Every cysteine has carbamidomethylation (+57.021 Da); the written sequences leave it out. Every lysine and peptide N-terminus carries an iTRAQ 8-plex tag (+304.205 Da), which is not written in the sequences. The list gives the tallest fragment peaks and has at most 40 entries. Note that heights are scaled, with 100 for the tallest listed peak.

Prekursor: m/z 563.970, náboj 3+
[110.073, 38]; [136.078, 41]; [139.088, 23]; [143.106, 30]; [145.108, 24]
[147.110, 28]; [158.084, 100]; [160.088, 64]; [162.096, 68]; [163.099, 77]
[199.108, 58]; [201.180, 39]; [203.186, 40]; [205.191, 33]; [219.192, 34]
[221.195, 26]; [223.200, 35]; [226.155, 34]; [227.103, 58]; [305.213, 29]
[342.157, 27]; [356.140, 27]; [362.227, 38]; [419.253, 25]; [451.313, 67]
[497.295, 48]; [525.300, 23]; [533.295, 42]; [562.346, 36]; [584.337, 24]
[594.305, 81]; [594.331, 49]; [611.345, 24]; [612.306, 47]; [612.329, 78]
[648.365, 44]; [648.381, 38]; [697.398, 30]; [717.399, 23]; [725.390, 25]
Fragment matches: y1 = 451.31; b2 = 525.30; b3 = 612.33; y2-NH3 = 562.35; b3-H2O = 594.33; a2 = 497.30; a3 = 584.34; immonium Y = 136.08; intact tag = 305.21
Sequence: GYSIPECQK
Confidence: 0.90
Close rivals: n/a
Modifications: only the fixed ones; Formula: C60[13C]14H120N18[15N]2O22S; Calculated monoisotopic mass: 1688.9017 Da; Bond coverage: 3 of 8; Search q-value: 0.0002; Observed mass: 1688.888 Da; Order not shown by the fragments: G1-Y2, I4-Q8

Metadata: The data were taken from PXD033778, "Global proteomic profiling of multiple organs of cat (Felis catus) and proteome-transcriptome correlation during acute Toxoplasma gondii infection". The biological source of the sample is Felis catus. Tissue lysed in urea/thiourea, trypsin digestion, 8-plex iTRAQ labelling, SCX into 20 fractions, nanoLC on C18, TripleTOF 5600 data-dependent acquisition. Experimental condition: time: 7 days post-infection. Digestion: trypsin. Which instrument? TripleTOF 5600.